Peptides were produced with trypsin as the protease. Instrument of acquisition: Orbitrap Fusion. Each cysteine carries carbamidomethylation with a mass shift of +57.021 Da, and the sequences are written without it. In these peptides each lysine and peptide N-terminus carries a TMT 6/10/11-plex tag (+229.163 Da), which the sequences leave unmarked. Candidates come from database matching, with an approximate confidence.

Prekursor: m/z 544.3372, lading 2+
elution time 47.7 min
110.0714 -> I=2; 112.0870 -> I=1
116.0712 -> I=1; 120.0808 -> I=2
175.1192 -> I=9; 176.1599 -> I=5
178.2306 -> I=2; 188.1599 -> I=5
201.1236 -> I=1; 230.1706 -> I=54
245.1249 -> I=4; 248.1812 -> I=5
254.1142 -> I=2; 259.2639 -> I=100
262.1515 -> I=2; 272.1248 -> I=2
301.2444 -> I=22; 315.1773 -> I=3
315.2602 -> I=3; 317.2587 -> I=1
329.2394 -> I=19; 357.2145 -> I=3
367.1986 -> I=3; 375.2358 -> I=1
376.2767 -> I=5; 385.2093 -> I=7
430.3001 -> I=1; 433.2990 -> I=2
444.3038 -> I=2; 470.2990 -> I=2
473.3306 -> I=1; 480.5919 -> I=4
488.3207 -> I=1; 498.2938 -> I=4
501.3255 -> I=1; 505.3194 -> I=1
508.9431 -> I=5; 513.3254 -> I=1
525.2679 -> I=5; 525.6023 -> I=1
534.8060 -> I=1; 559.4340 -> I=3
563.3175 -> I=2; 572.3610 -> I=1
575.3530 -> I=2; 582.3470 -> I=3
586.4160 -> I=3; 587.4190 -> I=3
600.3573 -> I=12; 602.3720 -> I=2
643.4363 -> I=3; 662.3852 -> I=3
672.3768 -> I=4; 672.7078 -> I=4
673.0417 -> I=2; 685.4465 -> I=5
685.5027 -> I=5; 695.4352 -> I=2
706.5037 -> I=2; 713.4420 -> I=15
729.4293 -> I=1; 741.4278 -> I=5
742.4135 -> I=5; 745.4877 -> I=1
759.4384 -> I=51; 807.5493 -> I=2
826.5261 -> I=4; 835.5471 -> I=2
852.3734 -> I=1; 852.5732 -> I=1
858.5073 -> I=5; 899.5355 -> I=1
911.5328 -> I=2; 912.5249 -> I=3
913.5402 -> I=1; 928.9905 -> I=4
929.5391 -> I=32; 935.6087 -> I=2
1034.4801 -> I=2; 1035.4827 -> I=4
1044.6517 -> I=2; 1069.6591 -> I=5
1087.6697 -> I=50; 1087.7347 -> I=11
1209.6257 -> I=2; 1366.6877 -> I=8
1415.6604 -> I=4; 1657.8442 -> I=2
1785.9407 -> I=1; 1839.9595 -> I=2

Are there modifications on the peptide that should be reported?
Negative.

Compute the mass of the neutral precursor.
The neutral mass is 1086.660 Da, from (m/z − 1.00728) × 2.

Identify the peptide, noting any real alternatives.
VPSSLISR [firm]

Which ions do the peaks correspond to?
230.1706: cleaved tag, 759.4384: y7, 1087.6697: prec, 301.2444: a1, 329.2394: b1, 713.4420: b5, 600.3573: b4, 175.1192: y1, 385.2093: int. PSSL, 741.4278: y7-H2O, 685.4465: a5, 742.4135: y7-NH3, 245.1249: y2-NH3, 826.5261: b6, 498.2938: int. PSSLI, 582.3470: b4-H2O, 662.3852: y6, 272.1248: int. PSS, 254.1142: int. PSS-H2O, 262.1515: y2, 695.4352: b5-H2O, 575.3530: y5, 488.3207: y4, 513.3254: b3, 112.0870: imm. R-NH3, 375.2358: y3, 572.3610: a4

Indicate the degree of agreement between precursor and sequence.
Taking 544.3373 as the calculated m/z, the error equals -0.1 ppm.

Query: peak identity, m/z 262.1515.
m/z 262.1515 is assigned as y2, that is, the last 2 residues (SR), charge 1+.

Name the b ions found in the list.
b1, b3, b4, b5 and b6.

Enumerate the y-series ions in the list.
y1, y2, y3, y4, y5, y6 and y7.